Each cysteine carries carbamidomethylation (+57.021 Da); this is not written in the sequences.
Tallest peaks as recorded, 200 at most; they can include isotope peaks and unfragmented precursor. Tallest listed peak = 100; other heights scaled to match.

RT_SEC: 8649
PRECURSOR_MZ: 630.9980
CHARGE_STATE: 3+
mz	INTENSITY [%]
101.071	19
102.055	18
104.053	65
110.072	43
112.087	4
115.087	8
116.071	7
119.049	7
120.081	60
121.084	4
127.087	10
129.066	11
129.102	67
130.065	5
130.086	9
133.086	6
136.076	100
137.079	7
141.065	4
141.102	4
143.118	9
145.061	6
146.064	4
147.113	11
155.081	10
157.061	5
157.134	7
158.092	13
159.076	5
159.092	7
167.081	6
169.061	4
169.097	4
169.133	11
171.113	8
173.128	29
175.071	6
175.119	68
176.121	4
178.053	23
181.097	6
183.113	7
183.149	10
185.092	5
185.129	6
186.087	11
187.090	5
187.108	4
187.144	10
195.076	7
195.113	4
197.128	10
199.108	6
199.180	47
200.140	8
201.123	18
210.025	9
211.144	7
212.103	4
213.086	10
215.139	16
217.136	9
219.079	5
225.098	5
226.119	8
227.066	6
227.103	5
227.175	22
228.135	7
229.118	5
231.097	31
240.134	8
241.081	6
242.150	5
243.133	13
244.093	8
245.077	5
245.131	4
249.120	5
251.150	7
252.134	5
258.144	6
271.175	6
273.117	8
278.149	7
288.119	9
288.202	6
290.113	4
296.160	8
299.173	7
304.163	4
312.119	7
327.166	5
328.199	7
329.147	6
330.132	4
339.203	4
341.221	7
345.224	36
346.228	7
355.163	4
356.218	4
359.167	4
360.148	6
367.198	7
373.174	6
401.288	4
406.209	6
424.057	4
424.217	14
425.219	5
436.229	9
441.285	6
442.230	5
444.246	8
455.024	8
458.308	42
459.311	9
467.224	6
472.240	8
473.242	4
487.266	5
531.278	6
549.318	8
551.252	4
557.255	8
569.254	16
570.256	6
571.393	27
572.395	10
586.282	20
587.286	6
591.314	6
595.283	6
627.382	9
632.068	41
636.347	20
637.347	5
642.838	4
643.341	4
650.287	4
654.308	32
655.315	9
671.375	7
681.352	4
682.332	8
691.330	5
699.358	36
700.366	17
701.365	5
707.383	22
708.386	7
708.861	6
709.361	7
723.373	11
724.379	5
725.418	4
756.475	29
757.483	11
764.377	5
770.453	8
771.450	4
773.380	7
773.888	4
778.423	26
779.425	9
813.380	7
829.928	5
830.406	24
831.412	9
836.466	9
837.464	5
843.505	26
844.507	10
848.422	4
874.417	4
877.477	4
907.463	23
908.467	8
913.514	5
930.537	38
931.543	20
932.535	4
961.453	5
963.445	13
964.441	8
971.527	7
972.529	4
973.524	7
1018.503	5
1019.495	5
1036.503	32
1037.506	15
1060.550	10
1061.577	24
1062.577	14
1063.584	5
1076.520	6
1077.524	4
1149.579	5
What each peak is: y1 +R = 175.119 | y2 +I = 288.202 | y3 +G = 345.224 | y4 +L = 458.308 | y5 +I = 571.393 | y7 +GQ = 756.475 | y8 +S = 843.505 | y9 +S = 930.537 | y10 +M = 1061.577 | b2 +KE = 258.144 | b3 +D = 373.174 | b4 +V = 472.240 | b5 +N = 586.282 | b7 +LM = 830.406 | b8 +M = 961.453 | y1-NH3 = 158.092 | y2-NH3 = 271.175 | y3-NH3 = 328.199 | y4-NH3 = 441.285 | y9-NH3 = 913.514 | b2-H2O = 240.134 | b3-H2O = 355.163 | b5-NH3 = 569.254 | b6-H2O = 681.352 | b7-NH3 = 813.380 | a4 = 444.246 | int(SGQ) = 273.117 | int(GQI) = 299.173 | int(DVN) = 329.147 | int(DVNL) = 442.230 | immonium Q = 101.071 | immonium E = 102.055 | immonium M = 104.053 | immonium R-NH3 = 112.087 | y1 iso1 = 176.121 | y3 iso1 = 346.228 | y4 iso1 = 459.311 | b4 iso1 = 473.242 | b5-NH3 iso1 = 570.256 | y5 iso1 = 572.395 | b5 iso1 = 587.286 | y7 iso1 = 757.483 | b7 iso1 = 831.412 | y8 iso1 = 844.507 | y9 iso1 = 931.543 | y10 iso1 = 1062.577 | y10 iso2 = 1063.584
Top hit: KEDVNLMMSSGQILGIR (99%)
Molecular formula: C79H139N23O26S2
Intensity explained: 31%
Backbone bonds with an ion: 13 of 16
Protein match: Zinc finger and BTB domain-containing protein 14 (ZBTB14, O43829)
Position in protein: 102-118
Observed mass: 1889.972 Da

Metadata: The sample was sourced from Homo sapiens. Recorded for this sample: material: peripheral blood mononuclear cells; treatment: inflammatory stimulation plus dexamethasone; extract: nuclear proteins; method: Q Exactive LC-MS/MS. Proteolytic enzyme: trypsin. Method used for fragmentation: HCD.